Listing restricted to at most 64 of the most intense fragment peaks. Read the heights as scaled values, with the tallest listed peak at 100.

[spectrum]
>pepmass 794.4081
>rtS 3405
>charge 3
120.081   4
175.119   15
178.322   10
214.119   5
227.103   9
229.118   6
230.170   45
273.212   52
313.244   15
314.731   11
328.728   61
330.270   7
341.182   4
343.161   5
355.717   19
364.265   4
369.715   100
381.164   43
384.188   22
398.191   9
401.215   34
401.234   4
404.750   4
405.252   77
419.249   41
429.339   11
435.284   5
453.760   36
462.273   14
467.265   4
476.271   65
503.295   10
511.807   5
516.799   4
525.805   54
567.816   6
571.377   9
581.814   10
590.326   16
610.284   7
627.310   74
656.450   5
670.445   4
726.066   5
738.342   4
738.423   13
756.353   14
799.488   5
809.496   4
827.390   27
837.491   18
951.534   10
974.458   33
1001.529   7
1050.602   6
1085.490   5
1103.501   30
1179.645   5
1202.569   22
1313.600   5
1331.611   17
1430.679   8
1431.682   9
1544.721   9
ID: (tmt)-C(triox)K(tmt)VNVEVEFAEPEPER
Assignment confidence: 90%
Other contenders: nothing close
Mods: a TMT 6/10/11-plex tag on the N-terminus, trioxidation on C1 and a TMT 6/10/11-plex tag on K2 | Elemental formula: C97[13C]8H167N23[15N]2O35S | Calculated monoisotopic mass: 2380.1986 Da | Backbone bonds with an ion: 13 of 15 | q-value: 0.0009 | Source protein: Titin (Ttn, A2ASS6) | Position in protein: 1649-1664 | Order not fixed by the main ion series: P12-E13, P14-E15
Peak assignments: 120.081 is imm. F, 175.119 is y1, 214.119 is VN internal, 227.103 is EP internal, 229.118 is VE internal, 230.170 is intact tag, 343.161 is NVE internal, 369.715 is b2++, 381.164 is b1, 384.188 is y3-NH3, 401.215 is y3, 419.249 is b3++, 467.265 is b4-H2O++, 476.271 is b4++, 516.799 is b5-H2O++, 525.805 is b5++, 571.377 is K(tmt)VN internal, 581.814 is b6-NH3++, 590.326 is b6++, 610.284 is y5-NH3, 627.310 is y5, 670.445 is K(tmt)VNV internal, 738.342 is y6-H2O, 738.423 is b2, 756.353 is y6, 809.496 is a3, 827.390 is y7, 837.491 is b3, 951.534 is b4, 974.458 is y8, 1050.602 is b5, 1085.490 is y9-H2O, 1103.501 is y9, 1179.645 is b6, 1202.569 is y10, 1313.600 is y11-H2O, 1331.611 is y11, 1430.679 is y12, 1431.682 is y12 isotope, 1544.721 is y13

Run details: Derived from Mus musculus. Conditions of this sample: strain: C57BL/6J; material: quadriceps muscle; extract: TiO2 phosphopeptide enrichment (acetyl-lysine flow-through); sex: male; mixed groups: young, aged, aged + Corylin, pooled reference. Cleaved with trypsin. Instrument of acquisition: Orbitrap Fusion Lumos.